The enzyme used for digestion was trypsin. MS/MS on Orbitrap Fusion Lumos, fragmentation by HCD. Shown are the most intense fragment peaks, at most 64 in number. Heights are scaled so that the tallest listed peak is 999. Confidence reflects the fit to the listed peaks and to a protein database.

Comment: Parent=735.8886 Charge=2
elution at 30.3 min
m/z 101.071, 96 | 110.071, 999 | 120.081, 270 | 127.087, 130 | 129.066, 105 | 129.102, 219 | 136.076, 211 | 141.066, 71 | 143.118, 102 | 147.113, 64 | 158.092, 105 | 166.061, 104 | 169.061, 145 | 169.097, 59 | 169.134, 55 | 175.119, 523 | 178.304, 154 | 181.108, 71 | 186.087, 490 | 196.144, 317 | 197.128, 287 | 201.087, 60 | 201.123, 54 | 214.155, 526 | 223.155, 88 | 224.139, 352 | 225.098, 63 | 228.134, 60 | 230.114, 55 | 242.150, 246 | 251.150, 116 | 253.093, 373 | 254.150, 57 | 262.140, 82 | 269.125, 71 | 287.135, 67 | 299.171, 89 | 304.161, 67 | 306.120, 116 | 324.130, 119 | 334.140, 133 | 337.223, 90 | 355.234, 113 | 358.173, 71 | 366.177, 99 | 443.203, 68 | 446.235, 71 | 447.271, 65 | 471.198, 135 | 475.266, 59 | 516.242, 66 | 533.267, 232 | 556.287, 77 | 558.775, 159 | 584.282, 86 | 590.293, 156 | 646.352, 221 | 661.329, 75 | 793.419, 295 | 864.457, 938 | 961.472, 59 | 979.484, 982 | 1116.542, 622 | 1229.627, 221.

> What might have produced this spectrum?
QLIHDAFISAAER
Confidence in the match: very strong

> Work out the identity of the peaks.
a1	101.07
Imm-H	110.07
Imm-F	120.08
y1-17	158.09
y1	175.12
internal AE	201.09
internal IS	201.12
a2	214.16
internal IH-28	223.16
b2-18	224.14
internal HD-28	225.10
internal SAA	230.11
b2	242.15
internal IH	251.15
internal HD	253.09
y2-17	287.14
y2	304.16
internal HDA	324.13
internal DAF	334.14
b3-18	337.22
b3	355.23
y3-17	358.17
internal IHD	366.18
y4	446.24
internal HDAF	471.20
b4-17	475.27
y5-17	516.24
y5	533.27
y10^2	558.78
b5-17	590.29
y6	646.35
b6-17	661.33
y7	793.42
y8	864.46
y9-18	961.47
y9	979.48
y10	1116.54
y11	1229.63

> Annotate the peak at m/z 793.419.
The peak at m/z 793.419 comes from y7, that is, the last 7 residues (FISAAER), charge 1+.

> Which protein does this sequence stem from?
Proteasome subunit beta (O3P69_014914, A0AAW0TZX2), residues 176 to 188.

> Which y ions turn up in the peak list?
y1, y2, y4, y5, y6, y7, y8, y9, y10 and y11.